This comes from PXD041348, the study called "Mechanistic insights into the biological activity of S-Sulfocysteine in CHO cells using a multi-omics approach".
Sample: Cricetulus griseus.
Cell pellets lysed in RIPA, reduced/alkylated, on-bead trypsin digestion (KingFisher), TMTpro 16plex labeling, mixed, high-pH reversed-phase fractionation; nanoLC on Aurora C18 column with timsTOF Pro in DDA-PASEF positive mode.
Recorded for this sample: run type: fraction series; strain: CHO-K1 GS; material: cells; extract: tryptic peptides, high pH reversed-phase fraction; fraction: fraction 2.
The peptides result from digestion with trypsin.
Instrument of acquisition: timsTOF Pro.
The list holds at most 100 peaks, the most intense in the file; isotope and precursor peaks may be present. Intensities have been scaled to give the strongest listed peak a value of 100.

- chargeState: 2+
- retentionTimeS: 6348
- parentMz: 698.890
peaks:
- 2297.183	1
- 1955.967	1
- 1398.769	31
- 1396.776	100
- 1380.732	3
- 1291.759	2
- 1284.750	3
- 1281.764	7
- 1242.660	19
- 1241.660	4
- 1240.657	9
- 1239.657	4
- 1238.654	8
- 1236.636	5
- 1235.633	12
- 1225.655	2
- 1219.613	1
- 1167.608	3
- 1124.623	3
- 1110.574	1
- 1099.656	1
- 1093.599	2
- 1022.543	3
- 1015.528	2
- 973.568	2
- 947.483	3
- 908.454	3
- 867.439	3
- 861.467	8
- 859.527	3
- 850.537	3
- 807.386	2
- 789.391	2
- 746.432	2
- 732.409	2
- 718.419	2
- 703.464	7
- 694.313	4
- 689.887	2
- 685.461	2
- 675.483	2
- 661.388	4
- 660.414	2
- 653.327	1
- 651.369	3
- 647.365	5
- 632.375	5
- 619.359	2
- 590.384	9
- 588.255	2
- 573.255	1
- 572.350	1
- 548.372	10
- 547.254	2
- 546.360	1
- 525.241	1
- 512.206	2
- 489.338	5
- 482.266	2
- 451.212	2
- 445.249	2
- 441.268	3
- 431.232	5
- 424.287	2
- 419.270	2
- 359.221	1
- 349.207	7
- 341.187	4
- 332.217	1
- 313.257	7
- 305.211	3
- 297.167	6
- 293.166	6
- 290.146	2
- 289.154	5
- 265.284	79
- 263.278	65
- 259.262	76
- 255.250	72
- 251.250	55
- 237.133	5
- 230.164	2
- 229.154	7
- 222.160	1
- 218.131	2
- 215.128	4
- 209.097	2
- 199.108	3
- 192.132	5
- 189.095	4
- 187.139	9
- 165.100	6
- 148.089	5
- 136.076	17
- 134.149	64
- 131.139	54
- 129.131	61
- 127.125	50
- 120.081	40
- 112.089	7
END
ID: [TMTpro]-AITIFQERD - probable, 85%
Molecular formula: C56[13C]7H102N14[15N]2O19
Theoretical neutral mass: 1395.7683 Da
Share of listed intensity explained: 38%
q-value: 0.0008
Stretches of unproven order: A1-I2, Q6-E7
Annotated peaks:
immonium F 120.081
tag reporter 127.125
tag reporter 129.131
tag reporter 131.139
tag reporter 134.149
y2 290.146
b2 489.338
y4 547.254
b3 590.384
b8++ 632.375
b4-H2O 685.461
precursor-H2O++ 689.887
y5 694.313
b4 703.464
y6-H2O 789.391
y6 807.386
b5 850.537
y7 908.454
precursor 1396.776